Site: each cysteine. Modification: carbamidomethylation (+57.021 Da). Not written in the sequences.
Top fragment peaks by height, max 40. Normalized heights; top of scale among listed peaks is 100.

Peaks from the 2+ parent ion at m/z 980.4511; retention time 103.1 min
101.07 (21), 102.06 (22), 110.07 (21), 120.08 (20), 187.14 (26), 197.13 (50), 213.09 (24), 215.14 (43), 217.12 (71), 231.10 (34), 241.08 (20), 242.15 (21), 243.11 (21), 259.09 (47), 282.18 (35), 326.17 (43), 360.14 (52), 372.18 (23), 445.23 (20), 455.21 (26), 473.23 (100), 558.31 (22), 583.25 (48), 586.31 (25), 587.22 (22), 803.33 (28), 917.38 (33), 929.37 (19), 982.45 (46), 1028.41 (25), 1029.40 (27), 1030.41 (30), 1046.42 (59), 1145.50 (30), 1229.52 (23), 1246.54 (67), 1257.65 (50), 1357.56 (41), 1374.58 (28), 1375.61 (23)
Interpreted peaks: {"y2 +PT": 217.12, "y5 +HDN": 583.25, "y7 +GY": 803.33, "y8 +N": 917.38, "y9 +E": 1046.42, "y11 +TV": 1246.54, "y12 +Q": 1374.58, "b2 +LT": 215.14, "b4 +EE": 473.23, "b5 +L": 586.31, "y1-H2O": 102.06, "y9-H2O": 1028.41, "y9-NH3": 1029.40, "y11-NH3": 1229.52, "y12-NH3": 1357.56, "b2-H2O": 197.13, "b3-H2O": 326.17, "b4-H2O": 455.21, "a2": 187.14, "a4": 445.23, "a5": 558.31, "TE-H2O internal": 213.09, "TE internal": 231.10, "EE-H2O internal": 241.08, "LQ internal": 242.15, "EE internal": 259.09, "TEE internal": 360.14, "EEL internal": 372.18, "Imm-Q": 101.07, "Imm-H": 110.07, "y9-NH3 isotope": 1030.41}
Top hit: LTEELQTVENGYHDNPT, probability 0.99
Elemental formula: C83H126N22O33; Theoretical neutral mass: 1958.8858 Da; Matched intensity: 81%; Bond coverage: 9 of 16; Order not fixed by the main ion series: L1-T2, T7-V8, G11-Y12, H13-N15, P16-T17

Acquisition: Species of origin: Homo sapiens. Sample conditions: material: cultured cells; method: SILAC triplex (light, medium, heavy), Q Exactive HCD DDA; mixed cell types: embryonic stem cells, embryonic stem cell-derived MSC, bone marrow-derived MSC; extract: cytosolic protein fraction; fraction: 1. Spectra were acquired by HCD fragmentation.